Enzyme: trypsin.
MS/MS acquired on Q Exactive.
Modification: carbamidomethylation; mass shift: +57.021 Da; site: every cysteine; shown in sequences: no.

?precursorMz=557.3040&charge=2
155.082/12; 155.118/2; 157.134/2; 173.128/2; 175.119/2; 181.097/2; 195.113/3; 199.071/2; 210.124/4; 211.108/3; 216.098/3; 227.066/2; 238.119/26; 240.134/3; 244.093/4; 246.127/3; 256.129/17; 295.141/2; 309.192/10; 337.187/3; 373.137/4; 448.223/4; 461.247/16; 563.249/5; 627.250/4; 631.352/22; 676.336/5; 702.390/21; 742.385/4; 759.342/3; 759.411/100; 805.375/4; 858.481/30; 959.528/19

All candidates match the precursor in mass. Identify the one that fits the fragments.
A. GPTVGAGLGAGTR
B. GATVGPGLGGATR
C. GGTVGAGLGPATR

Final answer: A, GPTVGAGLGAGTR.

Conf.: 99%
Fragment matches:
759.411,y(9)
858.481,y(10)
238.119,b(3)-H2O
631.352,y(7)
702.390,y(8)
959.528,y(11)
256.129,b(3)
461.247,y(5)
155.082,b(2)
742.385,y(9)-NH3
337.187,b(4)-H2O
175.119,y(1)